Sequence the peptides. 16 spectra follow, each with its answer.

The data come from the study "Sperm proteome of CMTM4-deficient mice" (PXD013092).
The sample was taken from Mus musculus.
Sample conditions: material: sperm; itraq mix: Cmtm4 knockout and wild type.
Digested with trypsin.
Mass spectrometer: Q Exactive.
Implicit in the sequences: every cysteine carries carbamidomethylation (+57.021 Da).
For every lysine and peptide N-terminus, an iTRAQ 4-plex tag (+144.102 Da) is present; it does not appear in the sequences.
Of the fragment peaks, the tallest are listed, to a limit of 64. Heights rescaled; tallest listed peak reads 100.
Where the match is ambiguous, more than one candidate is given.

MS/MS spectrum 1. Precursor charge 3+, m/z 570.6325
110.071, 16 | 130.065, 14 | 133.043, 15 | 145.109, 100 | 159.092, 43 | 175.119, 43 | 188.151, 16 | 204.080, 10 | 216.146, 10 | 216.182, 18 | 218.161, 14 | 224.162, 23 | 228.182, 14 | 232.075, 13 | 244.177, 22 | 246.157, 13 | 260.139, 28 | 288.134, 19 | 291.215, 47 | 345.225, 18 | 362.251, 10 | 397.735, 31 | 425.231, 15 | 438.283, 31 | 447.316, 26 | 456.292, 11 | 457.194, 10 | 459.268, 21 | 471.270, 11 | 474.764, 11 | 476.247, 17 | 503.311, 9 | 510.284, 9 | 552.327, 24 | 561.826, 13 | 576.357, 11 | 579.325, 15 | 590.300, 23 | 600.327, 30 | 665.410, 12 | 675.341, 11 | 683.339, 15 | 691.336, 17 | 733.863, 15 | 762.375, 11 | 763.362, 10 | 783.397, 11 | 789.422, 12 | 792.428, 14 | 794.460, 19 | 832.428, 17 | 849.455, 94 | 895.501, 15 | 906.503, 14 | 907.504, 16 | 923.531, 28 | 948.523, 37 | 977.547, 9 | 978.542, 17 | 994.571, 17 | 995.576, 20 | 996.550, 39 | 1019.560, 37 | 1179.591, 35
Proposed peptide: VTWCAVGSEEKR 99%
Residues the ladder does not order: S8-E9
Marked peaks: immonium C(cam) at 133.043, cleaved tag at 145.109, immonium W at 159.092, y1 at 175.119, internal CA-CO at 204.080, a1 at 216.182, y2(2+) at 224.162, internal CA at 232.075, b1 at 244.177, internal TW-CO at 260.139, internal TW at 288.134, b2 at 345.225, y6(2+) at 425.231, y2 at 447.316, y7(2+) at 474.764, a3 at 503.311, y8(2+) at 510.284, y3 at 576.357, y9(2+) at 590.300, y10(2+) at 683.339, b4 at 691.336, y11(2+) at 733.863, b5 at 762.375, y5 at 792.428, y6-NH3 at 832.428, y6 at 849.455, y7 at 948.523, y8 at 1019.560, y9 at 1179.591

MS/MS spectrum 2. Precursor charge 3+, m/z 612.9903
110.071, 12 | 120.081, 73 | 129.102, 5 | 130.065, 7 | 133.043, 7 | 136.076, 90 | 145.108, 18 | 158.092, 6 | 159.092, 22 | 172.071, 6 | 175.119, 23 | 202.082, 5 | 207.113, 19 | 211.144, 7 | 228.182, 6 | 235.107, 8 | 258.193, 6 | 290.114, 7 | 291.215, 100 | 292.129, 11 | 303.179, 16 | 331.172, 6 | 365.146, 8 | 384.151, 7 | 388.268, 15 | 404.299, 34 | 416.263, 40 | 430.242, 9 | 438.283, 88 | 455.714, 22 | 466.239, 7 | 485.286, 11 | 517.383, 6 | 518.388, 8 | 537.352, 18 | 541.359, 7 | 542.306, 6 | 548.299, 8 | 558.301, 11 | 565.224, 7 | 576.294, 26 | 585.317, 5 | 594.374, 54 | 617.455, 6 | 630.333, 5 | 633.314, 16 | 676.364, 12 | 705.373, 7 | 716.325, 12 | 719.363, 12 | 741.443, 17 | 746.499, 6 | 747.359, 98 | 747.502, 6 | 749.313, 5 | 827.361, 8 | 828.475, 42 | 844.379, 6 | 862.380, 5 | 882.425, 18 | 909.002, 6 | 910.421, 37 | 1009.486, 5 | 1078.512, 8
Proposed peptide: SALCGNYVSFGVFK 99%
Residues the ladder does not order: S1-A2
Marked peaks: immonium F at 120.081, immonium C(cam) at 133.043, immonium Y at 136.076, cleaved tag at 145.108, internal GN at 172.071, internal SF-CO at 207.113, internal SF at 235.107, y1 at 291.215, internal SFG at 292.129, b2 at 303.179, a3 at 388.268, b3 at 416.263, y2 at 438.283, y3 at 537.352, a4 at 548.299, b4 at 576.294, y4 at 594.374, b5 at 633.314, a6 at 719.363, y5 at 741.443, b6 at 747.359, y6 at 828.475, a7 at 882.425, b7 at 910.421, b8 at 1009.486, b9-H2O at 1078.512

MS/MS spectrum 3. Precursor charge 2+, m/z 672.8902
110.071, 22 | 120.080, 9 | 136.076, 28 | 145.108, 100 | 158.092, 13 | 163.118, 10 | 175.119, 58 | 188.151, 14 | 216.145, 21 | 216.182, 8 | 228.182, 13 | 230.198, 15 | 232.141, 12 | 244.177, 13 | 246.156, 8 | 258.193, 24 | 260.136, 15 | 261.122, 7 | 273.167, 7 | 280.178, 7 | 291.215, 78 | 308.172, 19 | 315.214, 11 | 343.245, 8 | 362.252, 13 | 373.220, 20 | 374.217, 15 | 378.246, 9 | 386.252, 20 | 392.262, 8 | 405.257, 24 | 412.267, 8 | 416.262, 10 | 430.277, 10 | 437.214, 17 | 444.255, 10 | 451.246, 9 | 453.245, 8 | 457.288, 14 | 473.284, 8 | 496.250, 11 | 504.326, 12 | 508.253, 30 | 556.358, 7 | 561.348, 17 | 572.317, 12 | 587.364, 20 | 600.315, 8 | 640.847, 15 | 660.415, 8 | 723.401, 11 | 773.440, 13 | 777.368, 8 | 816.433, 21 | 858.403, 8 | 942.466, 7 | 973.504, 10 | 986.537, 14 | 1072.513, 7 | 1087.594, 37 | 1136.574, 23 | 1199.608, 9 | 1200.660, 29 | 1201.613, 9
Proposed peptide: LTGLGQSNAALR 99%
Residues the ladder does not order: T2-G3, G5-N8, A10-L11
Marked peaks: cleaved tag at 145.108, y1-NH3 at 158.092, y1 at 175.119, a1 at 230.198, b1 at 258.193, y4-H2O at 412.267, b3 at 416.262, y4 at 430.277, y8 at 816.433, b9 at 986.537, y11 at 1087.594

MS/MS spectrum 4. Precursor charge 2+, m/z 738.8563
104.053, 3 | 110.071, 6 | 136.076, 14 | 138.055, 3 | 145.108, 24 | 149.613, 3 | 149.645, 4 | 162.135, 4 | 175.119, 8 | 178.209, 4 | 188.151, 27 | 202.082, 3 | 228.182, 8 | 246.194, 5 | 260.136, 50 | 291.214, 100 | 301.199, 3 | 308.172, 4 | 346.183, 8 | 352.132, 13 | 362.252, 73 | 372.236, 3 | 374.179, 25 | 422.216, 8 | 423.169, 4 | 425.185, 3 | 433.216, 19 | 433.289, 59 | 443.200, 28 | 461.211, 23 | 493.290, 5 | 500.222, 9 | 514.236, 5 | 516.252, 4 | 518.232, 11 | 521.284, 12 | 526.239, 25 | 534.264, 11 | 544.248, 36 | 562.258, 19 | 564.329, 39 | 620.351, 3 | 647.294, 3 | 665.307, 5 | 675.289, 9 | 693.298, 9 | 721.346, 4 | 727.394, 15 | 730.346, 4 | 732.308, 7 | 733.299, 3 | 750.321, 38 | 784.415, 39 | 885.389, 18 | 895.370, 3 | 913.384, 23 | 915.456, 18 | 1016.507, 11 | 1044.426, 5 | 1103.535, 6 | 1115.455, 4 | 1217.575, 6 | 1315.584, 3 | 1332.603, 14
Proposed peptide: DNSTMGYMAAK 99%
Residues the ladder does not order: none
Marked peaks: immonium M at 104.053, immonium Y at 136.076, cleaved tag at 145.108, internal NS at 202.082, b1 at 260.136, y1 at 291.214, a2 at 346.183, internal MGY at 352.132, y2 at 362.252, b2 at 374.179, internal GYMA at 423.169, a3 at 433.216, y3 at 433.289, b3-H2O at 443.200, b3 at 461.211, a4 at 534.264, b4-H2O at 544.248, b4 at 562.258, y4 at 564.329, a5 at 665.307, b5-H2O at 675.289, b5 at 693.298, y5 at 727.394, prec-NH3(2+) at 730.346, b6-H2O at 732.308, b6-NH3 at 733.299, b6 at 750.321, y6 at 784.415, a7 at 885.389, b7-H2O at 895.370, b7 at 913.384, y7 at 915.456, y8 at 1016.507, b8 at 1044.426, y9 at 1103.535, b9 at 1115.455, y10 at 1217.575

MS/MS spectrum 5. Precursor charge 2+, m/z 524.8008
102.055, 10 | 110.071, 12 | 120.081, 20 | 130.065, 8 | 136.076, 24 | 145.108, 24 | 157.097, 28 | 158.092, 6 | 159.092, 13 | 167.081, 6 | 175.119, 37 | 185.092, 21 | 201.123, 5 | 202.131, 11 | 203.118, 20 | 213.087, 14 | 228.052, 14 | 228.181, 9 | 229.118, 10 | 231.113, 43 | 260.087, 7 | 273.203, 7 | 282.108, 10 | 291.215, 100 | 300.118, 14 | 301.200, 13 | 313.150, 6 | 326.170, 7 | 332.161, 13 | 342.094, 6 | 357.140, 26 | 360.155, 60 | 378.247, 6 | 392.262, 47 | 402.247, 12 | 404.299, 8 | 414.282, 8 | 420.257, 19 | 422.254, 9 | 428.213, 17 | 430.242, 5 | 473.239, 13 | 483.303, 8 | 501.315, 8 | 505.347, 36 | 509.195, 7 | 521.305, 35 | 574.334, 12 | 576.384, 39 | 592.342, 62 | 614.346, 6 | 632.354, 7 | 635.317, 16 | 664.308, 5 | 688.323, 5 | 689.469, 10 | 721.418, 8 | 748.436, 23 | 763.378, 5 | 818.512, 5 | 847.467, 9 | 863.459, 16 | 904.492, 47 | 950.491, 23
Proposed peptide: GVLSMIER 90%
Residues the ladder does not order: I6-E7
Marked peaks: immonium E at 102.055, cleaved tag at 145.108, y1-NH3 at 158.092, y1 at 175.119, b1 at 202.131, a2 at 273.203, b2 at 301.200, b3 at 414.282, b4-H2O at 483.303, b4 at 501.315, b5-H2O at 614.346, b5 at 632.354, y5 at 635.317, y7 at 847.467

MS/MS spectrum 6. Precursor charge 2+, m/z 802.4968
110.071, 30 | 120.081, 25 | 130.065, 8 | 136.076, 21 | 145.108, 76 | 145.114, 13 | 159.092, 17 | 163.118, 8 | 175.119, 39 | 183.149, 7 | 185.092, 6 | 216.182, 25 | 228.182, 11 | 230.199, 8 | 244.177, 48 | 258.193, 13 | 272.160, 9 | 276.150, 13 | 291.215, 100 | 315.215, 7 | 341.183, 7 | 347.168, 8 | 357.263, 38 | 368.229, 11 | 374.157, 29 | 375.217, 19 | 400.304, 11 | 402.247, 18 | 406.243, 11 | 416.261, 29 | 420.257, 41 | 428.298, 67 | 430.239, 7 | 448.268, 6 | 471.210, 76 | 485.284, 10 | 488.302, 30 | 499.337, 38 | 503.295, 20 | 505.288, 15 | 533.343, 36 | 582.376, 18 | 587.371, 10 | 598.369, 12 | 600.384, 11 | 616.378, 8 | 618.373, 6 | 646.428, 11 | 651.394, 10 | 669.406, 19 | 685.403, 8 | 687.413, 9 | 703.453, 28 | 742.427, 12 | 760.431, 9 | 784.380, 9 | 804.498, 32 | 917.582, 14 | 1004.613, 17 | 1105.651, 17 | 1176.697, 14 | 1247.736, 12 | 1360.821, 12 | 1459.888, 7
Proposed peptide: VLAATSLTGLLEK 99%
Residues the ladder does not order: none
Marked peaks: cleaved tag at 145.108, a1 at 216.182, b1 at 244.177, internal LTG at 272.160, y1 at 291.215, b2 at 357.263, a3 at 400.304, y2-H2O at 402.247, y2 at 420.257, b3 at 428.298, b4 at 499.337, y3 at 533.343, b5-H2O at 582.376, b5 at 600.384, y4 at 646.428, b6-H2O at 669.406, b6 at 687.413, y5 at 703.453, y6 at 804.498, y7 at 917.582, y8 at 1004.613, y9 at 1105.651, y10 at 1176.697, y11 at 1247.736, y12 at 1360.821

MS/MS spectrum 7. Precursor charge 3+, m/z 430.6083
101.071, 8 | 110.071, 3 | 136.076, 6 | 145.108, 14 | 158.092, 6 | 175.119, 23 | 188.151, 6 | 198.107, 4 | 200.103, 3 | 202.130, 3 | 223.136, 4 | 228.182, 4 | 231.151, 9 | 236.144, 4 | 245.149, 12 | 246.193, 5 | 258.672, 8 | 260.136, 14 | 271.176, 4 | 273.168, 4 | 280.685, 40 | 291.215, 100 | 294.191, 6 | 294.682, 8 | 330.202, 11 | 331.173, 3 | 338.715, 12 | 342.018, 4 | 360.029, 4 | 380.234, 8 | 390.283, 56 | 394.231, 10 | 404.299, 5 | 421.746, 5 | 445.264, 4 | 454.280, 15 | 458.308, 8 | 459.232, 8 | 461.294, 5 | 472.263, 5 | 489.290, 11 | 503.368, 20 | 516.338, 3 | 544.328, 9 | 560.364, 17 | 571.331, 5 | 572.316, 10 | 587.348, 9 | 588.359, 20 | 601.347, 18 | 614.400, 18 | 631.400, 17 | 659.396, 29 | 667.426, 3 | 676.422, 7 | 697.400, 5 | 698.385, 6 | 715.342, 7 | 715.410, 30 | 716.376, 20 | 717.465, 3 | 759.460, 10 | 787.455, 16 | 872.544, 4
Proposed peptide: RSTVAQLVK 99%
Residues the ladder does not order: R1-T3
Marked peaks: immonium Q at 101.071, cleaved tag at 145.108, internal AQ at 200.103, b3-H2O(2+) at 236.144, b3(2+) at 245.149, y1 at 291.215, b4(2+) at 294.682, b5(2+) at 330.202, y2 at 390.283, b6(2+) at 394.231, a3 at 461.294, b3-NH3 at 472.263, b3 at 489.290, y3 at 503.368, a4 at 560.364, b4-NH3 at 571.331, b4 at 588.359, y4-NH3 at 614.400, a5 at 631.400, b5 at 659.396, a6 at 759.460, b6 at 787.455

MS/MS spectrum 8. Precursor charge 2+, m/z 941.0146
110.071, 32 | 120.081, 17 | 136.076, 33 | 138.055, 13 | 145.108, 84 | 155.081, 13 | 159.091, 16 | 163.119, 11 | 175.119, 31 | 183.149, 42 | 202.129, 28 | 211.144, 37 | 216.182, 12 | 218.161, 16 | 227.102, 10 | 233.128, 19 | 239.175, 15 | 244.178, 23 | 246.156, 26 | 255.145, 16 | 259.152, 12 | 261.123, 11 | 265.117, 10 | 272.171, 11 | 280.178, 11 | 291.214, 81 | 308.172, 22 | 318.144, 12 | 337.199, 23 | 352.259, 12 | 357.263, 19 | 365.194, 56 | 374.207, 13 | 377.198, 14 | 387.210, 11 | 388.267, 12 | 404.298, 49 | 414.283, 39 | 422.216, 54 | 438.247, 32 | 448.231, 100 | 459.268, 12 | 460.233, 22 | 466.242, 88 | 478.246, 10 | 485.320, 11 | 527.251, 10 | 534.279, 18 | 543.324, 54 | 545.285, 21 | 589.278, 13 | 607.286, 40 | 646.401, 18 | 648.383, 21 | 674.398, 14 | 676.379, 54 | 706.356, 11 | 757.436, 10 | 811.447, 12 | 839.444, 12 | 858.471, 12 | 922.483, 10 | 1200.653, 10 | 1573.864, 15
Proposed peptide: YPLYTQITVDIGTPR 90%
Residues the ladder does not order: P2-Y4, T5-I7, T8-D10, I11-T13
Marked peaks: immonium Y at 136.076, cleaved tag at 145.108, y1 at 175.119, y2-NH3 at 255.145, y2 at 272.171, a1 at 280.178, b1 at 308.172, b2-H2O at 387.210, y5 at 543.324, y8 at 858.471, y11 at 1200.653, y14 at 1573.864

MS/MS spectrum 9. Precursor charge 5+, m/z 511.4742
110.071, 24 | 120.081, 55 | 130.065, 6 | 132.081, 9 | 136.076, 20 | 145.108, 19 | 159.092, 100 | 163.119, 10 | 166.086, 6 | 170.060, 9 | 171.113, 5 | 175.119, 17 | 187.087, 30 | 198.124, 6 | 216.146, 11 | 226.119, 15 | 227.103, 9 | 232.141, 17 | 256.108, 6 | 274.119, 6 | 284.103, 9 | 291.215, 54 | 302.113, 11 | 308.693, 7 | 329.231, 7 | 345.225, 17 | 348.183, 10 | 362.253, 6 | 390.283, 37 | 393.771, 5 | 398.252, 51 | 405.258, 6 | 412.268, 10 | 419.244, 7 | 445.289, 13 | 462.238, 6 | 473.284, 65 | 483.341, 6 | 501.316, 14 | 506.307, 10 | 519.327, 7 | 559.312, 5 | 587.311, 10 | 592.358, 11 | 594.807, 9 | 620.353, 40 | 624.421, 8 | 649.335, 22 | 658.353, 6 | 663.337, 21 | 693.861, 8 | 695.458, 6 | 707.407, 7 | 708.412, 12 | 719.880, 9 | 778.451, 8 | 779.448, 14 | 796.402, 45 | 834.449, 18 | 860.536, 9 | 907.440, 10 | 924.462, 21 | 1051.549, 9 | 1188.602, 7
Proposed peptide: HTGFFGLFHHIVLGDDPEVK 90%
Residues the ladder does not order: H1-F4, F5-F8, V12-D16
Marked peaks: immonium H at 110.071, immonium F at 120.081, cleaved tag at 145.108, y1 at 291.215, y4(2+) at 308.693, y2 at 390.283, y3-H2O at 501.316, y3 at 519.327, a4 at 559.312, b4 at 587.311, b9(2+) at 594.807, b10(2+) at 663.337, b11(2+) at 719.880, b8 at 1051.549, b9 at 1188.602

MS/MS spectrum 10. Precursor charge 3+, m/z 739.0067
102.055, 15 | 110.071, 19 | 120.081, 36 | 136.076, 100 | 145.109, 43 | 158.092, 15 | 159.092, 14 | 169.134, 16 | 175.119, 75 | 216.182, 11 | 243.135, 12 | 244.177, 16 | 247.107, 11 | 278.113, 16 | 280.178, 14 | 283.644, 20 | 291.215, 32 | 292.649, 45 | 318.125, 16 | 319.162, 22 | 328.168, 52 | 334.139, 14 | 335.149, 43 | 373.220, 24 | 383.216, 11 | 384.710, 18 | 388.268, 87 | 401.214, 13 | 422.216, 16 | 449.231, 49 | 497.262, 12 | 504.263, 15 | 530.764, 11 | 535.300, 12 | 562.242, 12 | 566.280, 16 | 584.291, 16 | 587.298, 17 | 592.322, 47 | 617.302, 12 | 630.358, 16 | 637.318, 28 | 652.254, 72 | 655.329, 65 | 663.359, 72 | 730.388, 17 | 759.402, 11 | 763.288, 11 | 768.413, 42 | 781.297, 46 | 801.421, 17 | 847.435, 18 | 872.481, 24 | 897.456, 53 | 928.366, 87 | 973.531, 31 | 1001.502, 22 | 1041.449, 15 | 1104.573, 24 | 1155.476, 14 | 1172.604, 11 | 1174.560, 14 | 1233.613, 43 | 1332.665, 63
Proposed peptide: THNSALEYNIFEGMECR 99%
Residues the ladder does not order: T1-H2, G13-E15
Marked peaks: immonium E at 102.055, immonium H at 110.071, immonium F at 120.081, immonium Y at 136.076, cleaved tag at 145.109, y1-NH3 at 158.092, y1 at 175.119, internal LE at 243.135, internal YN at 278.113, b4-H2O(2+) at 283.644, b4(2+) at 292.649, y2-NH3 at 318.125, b5-H2O(2+) at 319.162, b5(2+) at 328.168, internal FEG at 334.139, y2 at 335.149, b2 at 383.216, b6(2+) at 384.710, b7(2+) at 449.231, b3 at 497.262, b8(2+) at 530.764, b4-H2O at 566.280, b4 at 584.291, b5-H2O at 637.318, y5 at 652.254, b5 at 655.329, y6-H2O at 763.288, b6 at 768.413, y6 at 781.297, b7 at 897.456, y7 at 928.366, y8 at 1041.449, b9 at 1174.560

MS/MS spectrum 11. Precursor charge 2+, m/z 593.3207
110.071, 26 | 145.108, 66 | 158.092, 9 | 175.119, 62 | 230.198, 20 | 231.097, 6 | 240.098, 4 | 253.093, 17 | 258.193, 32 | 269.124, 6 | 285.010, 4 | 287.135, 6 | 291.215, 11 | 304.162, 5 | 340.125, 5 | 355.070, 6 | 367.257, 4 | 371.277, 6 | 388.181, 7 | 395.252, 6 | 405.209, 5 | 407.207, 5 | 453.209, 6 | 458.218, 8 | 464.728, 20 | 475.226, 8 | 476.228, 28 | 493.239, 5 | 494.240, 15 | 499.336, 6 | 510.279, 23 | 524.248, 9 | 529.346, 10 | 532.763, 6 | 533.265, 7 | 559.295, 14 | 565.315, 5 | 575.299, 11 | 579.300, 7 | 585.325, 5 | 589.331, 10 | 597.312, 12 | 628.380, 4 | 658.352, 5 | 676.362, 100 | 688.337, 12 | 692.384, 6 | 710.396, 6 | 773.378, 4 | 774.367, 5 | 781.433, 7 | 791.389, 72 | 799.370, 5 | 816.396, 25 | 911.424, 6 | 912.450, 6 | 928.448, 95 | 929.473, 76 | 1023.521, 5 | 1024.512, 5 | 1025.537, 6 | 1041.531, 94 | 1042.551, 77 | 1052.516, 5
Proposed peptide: LHDSLATER 99%
Residues the ladder does not order: none
Marked peaks: immonium H at 110.071, cleaved tag at 145.108, y1-NH3 at 158.092, y1 at 175.119, a1 at 230.198, internal TE at 231.097, internal HD at 253.093, b1 at 258.193, y2-NH3 at 287.135, y2 at 304.162, internal HDS at 340.125, a2 at 367.257, y3-NH3 at 388.181, b2 at 395.252, y3 at 405.209, internal HDSL at 453.209, y8(2+) at 464.728, b3 at 510.279, b4-H2O at 579.300, y5 at 589.331, b4 at 597.312, y6-H2O at 658.352, y6 at 676.362, b5-H2O at 692.384, b5 at 710.396, y7-H2O at 773.378, y7-NH3 at 774.367, b6 at 781.433, y7 at 791.389, y8-NH3 at 911.424, y8 at 928.448

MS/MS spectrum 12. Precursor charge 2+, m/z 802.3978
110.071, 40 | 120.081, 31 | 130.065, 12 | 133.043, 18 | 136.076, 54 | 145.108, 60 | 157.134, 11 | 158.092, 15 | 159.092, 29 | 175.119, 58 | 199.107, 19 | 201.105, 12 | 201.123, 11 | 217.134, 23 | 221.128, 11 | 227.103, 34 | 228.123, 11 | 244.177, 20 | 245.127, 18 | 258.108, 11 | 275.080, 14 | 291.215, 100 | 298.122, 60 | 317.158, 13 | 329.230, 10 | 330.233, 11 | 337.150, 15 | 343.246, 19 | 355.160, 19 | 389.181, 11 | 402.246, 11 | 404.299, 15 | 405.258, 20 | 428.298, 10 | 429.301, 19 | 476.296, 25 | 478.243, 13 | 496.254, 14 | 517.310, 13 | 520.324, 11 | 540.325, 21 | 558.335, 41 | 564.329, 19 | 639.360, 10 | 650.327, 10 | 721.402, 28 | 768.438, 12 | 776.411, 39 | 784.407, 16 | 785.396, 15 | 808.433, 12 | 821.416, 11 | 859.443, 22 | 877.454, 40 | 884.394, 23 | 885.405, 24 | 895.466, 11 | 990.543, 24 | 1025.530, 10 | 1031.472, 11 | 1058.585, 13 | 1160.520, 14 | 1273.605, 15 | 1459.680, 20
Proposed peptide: WLEEFTTQYSR 90%
Residues the ladder does not order: E4-S10
Marked peaks: immonium F at 120.081, immonium Y at 136.076, cleaved tag at 145.108, y1-NH3 at 158.092, immonium W at 159.092, y1 at 175.119, y2-NH3 at 245.127, y7-NH3 at 885.405, y8 at 1031.472, y9 at 1160.520, y10 at 1273.605

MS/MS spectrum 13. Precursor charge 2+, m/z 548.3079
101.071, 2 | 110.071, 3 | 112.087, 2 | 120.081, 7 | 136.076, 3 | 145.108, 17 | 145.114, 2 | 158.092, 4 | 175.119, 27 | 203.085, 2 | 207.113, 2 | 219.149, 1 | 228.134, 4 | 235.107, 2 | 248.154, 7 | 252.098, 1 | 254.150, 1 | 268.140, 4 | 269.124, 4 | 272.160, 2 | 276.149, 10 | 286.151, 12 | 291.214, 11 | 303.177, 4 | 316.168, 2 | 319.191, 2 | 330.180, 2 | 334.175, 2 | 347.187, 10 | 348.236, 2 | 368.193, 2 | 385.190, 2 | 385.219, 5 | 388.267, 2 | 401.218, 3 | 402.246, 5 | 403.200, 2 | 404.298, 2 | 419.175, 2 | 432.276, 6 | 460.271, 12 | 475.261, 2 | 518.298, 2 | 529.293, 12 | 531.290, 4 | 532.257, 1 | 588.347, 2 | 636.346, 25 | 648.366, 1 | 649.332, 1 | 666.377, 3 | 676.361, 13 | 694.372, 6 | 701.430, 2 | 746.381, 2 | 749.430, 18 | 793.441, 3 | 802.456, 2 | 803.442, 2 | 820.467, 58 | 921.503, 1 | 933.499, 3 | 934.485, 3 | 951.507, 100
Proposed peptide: MALSFVQR 99%
Residues the ladder does not order: S4-F5
Marked peaks: immonium Q at 101.071, immonium R-NH3 at 112.087, immonium F at 120.081, cleaved tag at 145.108, y1-NH3 at 158.092, y1 at 175.119, internal SF-CO at 207.113, internal VQ at 228.134, internal SF at 235.107, a1 at 248.154, internal ALS-H2O at 254.150, internal ALS at 272.160, b1 at 276.149, y2-NH3 at 286.151, y2 at 303.177, internal SFV-H2O at 316.168, a2 at 319.191, internal SFV at 334.175, b2 at 347.187, y3-NH3 at 385.219, y3 at 402.246, a3 at 432.276, b3 at 460.271, b4-H2O at 529.293, y5 at 636.346, a5 at 666.377, b5-H2O at 676.361, b5 at 694.372, y6 at 749.430, b6 at 793.441, y7-H2O at 802.456, y7-NH3 at 803.442, y7 at 820.467, b7 at 921.503

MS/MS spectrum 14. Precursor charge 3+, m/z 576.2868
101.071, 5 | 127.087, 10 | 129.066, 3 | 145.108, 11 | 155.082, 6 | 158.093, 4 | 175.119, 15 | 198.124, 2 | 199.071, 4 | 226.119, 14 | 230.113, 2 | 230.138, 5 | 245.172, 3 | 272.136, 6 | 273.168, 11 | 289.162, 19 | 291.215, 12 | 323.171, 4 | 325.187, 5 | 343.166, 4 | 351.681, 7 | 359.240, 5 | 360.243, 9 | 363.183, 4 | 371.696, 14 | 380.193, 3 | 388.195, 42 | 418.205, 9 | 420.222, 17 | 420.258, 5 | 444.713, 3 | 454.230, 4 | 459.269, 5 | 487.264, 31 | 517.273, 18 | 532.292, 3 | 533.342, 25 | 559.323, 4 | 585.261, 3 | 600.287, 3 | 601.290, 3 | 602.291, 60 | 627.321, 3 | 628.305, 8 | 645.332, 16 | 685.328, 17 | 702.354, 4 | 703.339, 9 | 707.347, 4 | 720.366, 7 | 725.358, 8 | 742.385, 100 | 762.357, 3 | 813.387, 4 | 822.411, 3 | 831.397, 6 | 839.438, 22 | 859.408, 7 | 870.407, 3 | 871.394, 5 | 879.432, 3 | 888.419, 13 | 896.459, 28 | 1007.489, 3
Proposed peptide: QDVDTQGPPQVENR 99%
Residues the ladder does not order: none
Marked peaks: immonium Q at 101.071, internal GP-CO at 127.087, cleaved tag at 145.108, internal GP at 155.082, y1-NH3 at 158.093, y1 at 175.119, internal PQ-CO at 198.124, internal PQ at 226.119, internal TQ at 230.113, a1 at 245.172, y2-NH3 at 272.136, b1 at 273.168, y2 at 289.162, y5(2+) at 323.171, internal PQV at 325.187, y6-NH3(2+) at 363.183, y6(2+) at 371.696, internal QGPP at 380.193, b2 at 388.195, y3 at 418.205, y7(2+) at 420.222, internal PQVE at 454.230, a3 at 459.269, b3 at 487.264, y4 at 517.273, b4-NH3 at 585.261, b4 at 602.291, y5-H2O at 627.321, y5-NH3 at 628.305, y5 at 645.332, b5-H2O at 685.328, b5 at 703.339, y6-NH3 at 725.358, y6 at 742.385, b6-H2O at 813.387, y7-NH3 at 822.411, b6 at 831.397, y7 at 839.438, b7-H2O at 870.407, b7-NH3 at 871.394, y8-NH3 at 879.432, b7 at 888.419, y8 at 896.459, y9-NH3 at 1007.489

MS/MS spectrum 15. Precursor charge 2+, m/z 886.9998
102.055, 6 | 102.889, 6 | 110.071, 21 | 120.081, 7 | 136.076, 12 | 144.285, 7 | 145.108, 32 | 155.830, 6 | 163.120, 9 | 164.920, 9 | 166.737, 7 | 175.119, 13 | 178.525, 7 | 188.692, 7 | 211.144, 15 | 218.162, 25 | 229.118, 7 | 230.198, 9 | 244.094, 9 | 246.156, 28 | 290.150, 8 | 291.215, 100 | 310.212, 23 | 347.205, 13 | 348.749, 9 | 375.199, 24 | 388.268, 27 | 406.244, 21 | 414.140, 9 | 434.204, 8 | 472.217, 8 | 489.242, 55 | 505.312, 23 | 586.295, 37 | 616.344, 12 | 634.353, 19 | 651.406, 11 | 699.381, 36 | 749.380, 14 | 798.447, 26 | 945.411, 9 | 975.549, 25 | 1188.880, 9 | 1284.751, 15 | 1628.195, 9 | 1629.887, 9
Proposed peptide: TENPLVLIDEVDK 99%
Residues the ladder does not order: none
Marked peaks: immonium E at 102.055, cleaved tag at 145.108, internal PL at 211.144, a1 at 218.162, internal ID at 229.118, internal EN at 244.094, b1 at 246.156, y1 at 291.215, internal PLV at 310.212, a2 at 347.205, b2 at 375.199, y2 at 406.244, b3-NH3 at 472.217, b3 at 489.242, y3 at 505.312, b4 at 586.295, y4-H2O at 616.344, y4 at 634.353, internal PLVLID at 651.406, b5 at 699.381, y5 at 749.380, b6 at 798.447, y7 at 975.549, y10 at 1284.751

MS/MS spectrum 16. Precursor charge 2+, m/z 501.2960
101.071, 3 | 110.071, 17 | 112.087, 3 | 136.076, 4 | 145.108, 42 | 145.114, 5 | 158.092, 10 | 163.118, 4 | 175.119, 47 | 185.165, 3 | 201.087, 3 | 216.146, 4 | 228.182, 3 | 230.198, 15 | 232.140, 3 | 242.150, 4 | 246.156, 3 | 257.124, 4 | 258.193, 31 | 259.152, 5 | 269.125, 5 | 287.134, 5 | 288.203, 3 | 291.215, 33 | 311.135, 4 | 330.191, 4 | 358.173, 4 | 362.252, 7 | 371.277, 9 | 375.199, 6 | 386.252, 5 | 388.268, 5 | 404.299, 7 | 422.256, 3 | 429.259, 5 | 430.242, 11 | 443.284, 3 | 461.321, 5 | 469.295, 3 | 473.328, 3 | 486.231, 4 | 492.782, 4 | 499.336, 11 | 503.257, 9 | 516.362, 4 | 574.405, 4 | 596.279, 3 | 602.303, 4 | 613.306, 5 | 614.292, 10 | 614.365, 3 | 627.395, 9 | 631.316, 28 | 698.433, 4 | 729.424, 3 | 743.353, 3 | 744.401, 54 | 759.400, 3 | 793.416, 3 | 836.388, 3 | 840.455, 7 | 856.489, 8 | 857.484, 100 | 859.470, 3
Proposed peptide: LIQQAER 99%
Residues the ladder does not order: none
Marked peaks: immonium Q at 101.071, immonium R-NH3 at 112.087, cleaved tag at 145.108, y1-NH3 at 158.092, y1 at 175.119, internal AE at 201.087, a1 at 230.198, internal IQ at 242.150, internal QQ at 257.124, b1 at 258.193, y2-NH3 at 287.134, y3-NH3 at 358.173, b2 at 371.277, y3 at 375.199, y4-NH3 at 486.231, prec-NH3(2+) at 492.782, b3 at 499.336, y4 at 503.257, y5-H2O at 613.306, y5-NH3 at 614.292, b4 at 627.395, y5 at 631.316, b5 at 698.433, y6 at 744.401